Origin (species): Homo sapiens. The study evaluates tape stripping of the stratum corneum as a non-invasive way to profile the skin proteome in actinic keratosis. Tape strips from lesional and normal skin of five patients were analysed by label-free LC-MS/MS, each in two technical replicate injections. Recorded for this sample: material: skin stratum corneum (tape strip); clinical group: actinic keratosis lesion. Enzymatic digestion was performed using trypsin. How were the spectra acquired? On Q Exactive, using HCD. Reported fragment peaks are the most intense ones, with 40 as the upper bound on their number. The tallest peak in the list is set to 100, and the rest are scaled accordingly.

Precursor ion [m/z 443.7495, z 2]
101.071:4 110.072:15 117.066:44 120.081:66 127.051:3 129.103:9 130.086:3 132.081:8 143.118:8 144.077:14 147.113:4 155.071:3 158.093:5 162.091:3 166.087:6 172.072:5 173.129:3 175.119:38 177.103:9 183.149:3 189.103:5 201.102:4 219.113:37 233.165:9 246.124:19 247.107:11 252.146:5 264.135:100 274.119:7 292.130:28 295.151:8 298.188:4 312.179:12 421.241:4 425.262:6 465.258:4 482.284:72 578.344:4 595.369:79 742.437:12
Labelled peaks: imm. H = 110.072, a1 = 117.066, imm. F = 120.081, y1-17 = 158.093, y1 = 175.119, a2 = 264.135, b2-18 = 274.119, b2 = 292.130, y2-17 = 295.151, y5^2+ = 298.188, y2 = 312.179, y3 = 425.262, y4-17 = 465.258, y4 = 482.284, y5-17 = 578.344, y5 = 595.369, y6 = 742.437
Proposed peptides:
- (+57.02)-SFLGIHR | 85%
PTMs: carbamidomethylation on the N-terminus
Formula: C40H63N13O10
Calculated monoisotopic mass: 885.4821 Da
Matched intensity: 74%
Bond coverage: 6 of 6
From protein: Alpha-2-macroglobulin-like protein 1 (A2ML1, A8K2U0)
Protein positions: 451-457
Taxon: Homo sapiens